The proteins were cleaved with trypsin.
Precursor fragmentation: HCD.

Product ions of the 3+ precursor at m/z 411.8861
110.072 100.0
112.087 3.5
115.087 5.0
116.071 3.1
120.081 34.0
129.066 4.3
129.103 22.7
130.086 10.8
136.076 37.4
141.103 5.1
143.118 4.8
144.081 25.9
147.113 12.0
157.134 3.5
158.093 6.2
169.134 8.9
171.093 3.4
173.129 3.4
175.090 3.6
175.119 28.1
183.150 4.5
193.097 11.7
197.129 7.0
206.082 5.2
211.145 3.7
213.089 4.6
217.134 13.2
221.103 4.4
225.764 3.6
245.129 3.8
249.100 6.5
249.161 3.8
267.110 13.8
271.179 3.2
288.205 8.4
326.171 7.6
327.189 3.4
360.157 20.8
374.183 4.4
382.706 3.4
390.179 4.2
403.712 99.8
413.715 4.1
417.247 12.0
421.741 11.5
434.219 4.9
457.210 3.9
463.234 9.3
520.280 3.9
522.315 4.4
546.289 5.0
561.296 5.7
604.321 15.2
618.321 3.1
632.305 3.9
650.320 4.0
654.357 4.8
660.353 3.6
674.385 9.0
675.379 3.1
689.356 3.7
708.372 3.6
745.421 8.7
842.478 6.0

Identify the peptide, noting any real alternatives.
LYDPAKEELR (0.99)

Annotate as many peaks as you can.
- 112.087: Imm-R-NH3
- 136.076: Imm-Y
- 158.093: y(1)-NH3
- 175.119: y(1)
- 249.161: a(2)
- 271.179: y(2)-NH3
- 288.205: y(2)
- 417.247: y(3)
- 421.741: y(7)²⁺
- 546.289: y(4)
- 674.385: y(5)
- 745.421: y(6)
- 842.478: y(7)

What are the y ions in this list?
y1, y2, y3, y4, y5, y6 and y7.

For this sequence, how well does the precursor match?
Referenced to the computed m/z of 411.8873, the error is -2.9 ppm.